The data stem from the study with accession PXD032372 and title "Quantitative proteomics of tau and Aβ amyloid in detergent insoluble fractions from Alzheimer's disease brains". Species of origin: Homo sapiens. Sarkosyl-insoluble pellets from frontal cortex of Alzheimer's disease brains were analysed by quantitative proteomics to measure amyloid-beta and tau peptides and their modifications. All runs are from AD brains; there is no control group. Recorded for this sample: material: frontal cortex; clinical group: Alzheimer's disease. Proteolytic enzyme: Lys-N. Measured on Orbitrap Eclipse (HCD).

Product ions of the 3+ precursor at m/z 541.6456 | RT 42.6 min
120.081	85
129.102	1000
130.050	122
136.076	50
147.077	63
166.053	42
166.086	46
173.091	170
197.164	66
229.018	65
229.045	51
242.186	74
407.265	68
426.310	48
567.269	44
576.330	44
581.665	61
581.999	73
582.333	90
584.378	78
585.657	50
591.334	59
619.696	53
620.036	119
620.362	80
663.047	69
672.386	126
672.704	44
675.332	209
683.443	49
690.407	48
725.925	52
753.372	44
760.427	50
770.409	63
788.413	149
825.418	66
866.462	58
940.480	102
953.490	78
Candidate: KLIGTAVPQRTSPTGP 0.90
Molecular formula: C71H123N21O22
Precursor mass error: -0.1 ppm
Explained intensity: 15%
Bonds covered: 4 of 15
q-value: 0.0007
Protein match: Microtubule-associated protein RP/EB family member 3 (MAPRE3, Q9UPY8)
Protein's organism: Homo sapiens
Neutral mass: 1621.915 Da
Peak assignments: 173.091 (y2), 940.480 (y9), 242.186 (b2), 584.378 (b6), 683.443 (b7), 725.925 (b14^2+), 825.418 (y8-H2O)